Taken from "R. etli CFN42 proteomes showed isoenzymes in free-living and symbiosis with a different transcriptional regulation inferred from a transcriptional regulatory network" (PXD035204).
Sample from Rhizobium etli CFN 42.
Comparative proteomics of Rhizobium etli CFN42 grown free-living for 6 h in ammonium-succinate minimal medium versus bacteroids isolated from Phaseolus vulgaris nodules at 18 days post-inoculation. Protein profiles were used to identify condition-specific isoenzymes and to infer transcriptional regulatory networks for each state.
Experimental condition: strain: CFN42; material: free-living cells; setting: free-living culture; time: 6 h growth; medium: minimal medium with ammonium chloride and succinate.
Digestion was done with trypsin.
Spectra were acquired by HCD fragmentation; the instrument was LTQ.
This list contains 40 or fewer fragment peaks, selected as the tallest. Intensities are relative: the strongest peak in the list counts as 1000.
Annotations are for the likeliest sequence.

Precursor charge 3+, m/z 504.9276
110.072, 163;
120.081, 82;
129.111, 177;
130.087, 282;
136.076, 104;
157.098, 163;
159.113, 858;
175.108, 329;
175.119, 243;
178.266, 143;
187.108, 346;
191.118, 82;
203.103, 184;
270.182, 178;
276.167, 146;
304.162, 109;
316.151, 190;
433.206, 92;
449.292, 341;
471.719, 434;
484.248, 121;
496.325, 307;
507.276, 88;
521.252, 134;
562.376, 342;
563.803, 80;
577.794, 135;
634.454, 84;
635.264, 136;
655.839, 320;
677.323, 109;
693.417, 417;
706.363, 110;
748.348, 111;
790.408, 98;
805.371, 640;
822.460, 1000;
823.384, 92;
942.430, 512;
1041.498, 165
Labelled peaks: 805.371 y7 | 942.430 y8 | 471.719 y8^2+ | 175.108 a2 | 655.839 y12^2+ | 175.119 y1 | 316.151 int LSD | 203.103 b2 | 270.182 int GVI | 1041.498 y9 | 110.072 Imm-H | 635.264 y5 | 577.794 y10^2+ | 521.252 y9^2+ | 748.348 y6 | 706.363 y13^2+ | 304.162 y2 | 433.206 y3
Match: TTGVIVHGLSDEER
Confidence: 0.99
Modifications: none
Formula: C63H105N19O24
Error: +2.0 ppm
Explained intensity: 43%
Bonds covered: 11 of 13
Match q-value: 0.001
Protein: Protein translocase subunit SecA (secA, Q2K3R7)
Location: 155-168
Taxon: Rhizobium etli
Measured neutral mass: 1511.761 Da
Termini: one end was not made by the enzyme